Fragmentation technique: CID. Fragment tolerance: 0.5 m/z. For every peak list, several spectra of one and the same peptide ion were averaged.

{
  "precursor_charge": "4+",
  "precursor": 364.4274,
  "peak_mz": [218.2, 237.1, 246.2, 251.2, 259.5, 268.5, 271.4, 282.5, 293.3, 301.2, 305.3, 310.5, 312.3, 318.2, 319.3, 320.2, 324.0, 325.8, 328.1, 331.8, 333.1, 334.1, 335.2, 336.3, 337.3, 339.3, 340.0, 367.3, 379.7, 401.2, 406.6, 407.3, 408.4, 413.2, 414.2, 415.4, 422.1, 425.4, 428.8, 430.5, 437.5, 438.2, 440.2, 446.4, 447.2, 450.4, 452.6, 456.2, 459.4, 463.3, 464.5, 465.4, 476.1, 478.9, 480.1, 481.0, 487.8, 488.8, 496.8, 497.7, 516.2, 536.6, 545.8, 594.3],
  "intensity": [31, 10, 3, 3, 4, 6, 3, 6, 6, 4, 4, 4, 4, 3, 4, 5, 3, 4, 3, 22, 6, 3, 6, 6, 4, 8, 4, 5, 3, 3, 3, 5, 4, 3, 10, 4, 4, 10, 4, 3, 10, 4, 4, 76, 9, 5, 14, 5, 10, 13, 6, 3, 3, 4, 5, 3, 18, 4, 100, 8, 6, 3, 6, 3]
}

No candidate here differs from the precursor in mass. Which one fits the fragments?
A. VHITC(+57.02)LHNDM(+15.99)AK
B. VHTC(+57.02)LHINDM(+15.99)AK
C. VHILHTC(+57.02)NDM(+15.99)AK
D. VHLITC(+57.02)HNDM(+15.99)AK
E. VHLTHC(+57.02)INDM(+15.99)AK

D, peptide VHLITC(+57.02)HNDM(+15.99)AK.

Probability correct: 0.98
Assignments:
| m/z | ion |
|---|---|
| 496.8 | y8++ |
| 446.4 | y7++ |
| 218.2 | y2 |
| 331.8 | y8+++ |
| 452.6 | y11+++ |
| 463.3 | b4 |
| 237.1 | b2 |
| 594.3 | y5 |